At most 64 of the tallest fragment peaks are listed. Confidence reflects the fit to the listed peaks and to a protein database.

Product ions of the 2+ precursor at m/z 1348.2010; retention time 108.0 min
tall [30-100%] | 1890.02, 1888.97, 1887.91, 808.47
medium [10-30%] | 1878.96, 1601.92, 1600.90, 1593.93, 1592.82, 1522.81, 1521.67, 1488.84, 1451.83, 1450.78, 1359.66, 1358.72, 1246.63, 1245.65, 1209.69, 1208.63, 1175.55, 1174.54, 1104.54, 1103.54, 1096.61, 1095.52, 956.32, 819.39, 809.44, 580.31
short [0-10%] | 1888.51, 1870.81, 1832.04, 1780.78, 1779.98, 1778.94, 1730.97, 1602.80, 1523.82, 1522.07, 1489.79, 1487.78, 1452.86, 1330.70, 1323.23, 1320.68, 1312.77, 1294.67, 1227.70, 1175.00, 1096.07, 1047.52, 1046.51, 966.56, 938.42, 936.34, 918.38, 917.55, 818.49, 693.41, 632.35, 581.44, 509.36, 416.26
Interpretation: [TMTpro]-GFALDGTELELAAGEVWTDAVAR
Reliability: high
Modifications: a TMTpro tag on the N-terminus
Calculated mass: 2694.3826 Da
Precursor error: +1.8 ppm
Explained intensity: 49%
Protein: UDP-N-acetylenolpyruvoylglucosamine reductase (murB, A0A291QDK7)
Residues: 74-96
Peak labels: y4 (416.26); b2 (509.36); b3 (580.31); b3 isotope (581.44); y6 (632.35); b4 (693.41); b5 (808.47); b5 isotope (809.44); y7 (818.49); y8 (917.55); a7 (938.42); b7 (966.56); y9 (1046.51); b8 (1095.52); y10 (1103.54); y11 (1174.54); b9 (1208.63); b9 isotope (1209.69); y12-H2O (1227.70); y12 (1245.65); b10-NH3 (1320.68); y13 (1358.72); b11 (1450.78); y14 (1487.78); b12 (1521.67); b13 (1592.82); b13 isotope (1593.93); y15 (1600.90); b15 (1778.94); b15 isotope (1779.98); y18-NH3 (1870.81); y18 (1887.91)

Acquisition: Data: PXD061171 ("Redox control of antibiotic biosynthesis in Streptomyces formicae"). Sample from Streptomyces formicae. Recorded for this sample: material: whole-cell biomass; medium: SFM agar; time: 5 days growth. For digestion, trypsin was used. The mass spectrometer used was Orbitrap Eclipse, with CID as the fragmentation method. Fragment m/z values are accurate only to about 0.5.